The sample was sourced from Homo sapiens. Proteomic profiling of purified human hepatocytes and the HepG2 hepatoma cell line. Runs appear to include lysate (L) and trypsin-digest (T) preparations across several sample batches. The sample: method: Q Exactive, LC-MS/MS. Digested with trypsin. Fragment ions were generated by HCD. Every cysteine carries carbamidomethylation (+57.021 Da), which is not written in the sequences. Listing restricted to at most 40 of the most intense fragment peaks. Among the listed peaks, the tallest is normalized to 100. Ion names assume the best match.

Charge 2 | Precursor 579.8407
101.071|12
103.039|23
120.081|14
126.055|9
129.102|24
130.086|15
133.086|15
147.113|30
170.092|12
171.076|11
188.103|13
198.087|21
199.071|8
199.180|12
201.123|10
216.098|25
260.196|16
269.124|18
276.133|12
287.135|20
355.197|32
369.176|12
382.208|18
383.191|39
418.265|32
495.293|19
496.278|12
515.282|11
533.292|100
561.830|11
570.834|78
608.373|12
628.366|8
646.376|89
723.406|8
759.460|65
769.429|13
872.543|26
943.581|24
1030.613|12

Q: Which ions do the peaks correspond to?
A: 533.292: y5 | 646.376: y6 | 570.834: p-H2O++ | 759.460: y7 | 383.191: b4-NH3 | 418.265: y4 | 147.113: y1 | 872.543: y8 | 216.098: b2 | 943.581: y9 | 129.102: y1-H2O | 198.087: b2-H2O | 287.135: b3 | 495.293: b5-H2O | 269.124: b3-H2O | 382.208: b4-H2O | 260.196: y2 | 130.086: y1-NH3 | 188.103: a2 | 101.071: a1 | 496.278: b5-NH3 | 1030.613: y10 | 608.373: b6-H2O | 515.282: y5-H2O | 628.366: y6-H2O | 199.071: b2-NH3 | 723.406: b7-H2O

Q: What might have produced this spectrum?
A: QSALLIN[+0.9840]GTLK
Confidence: secure, 99%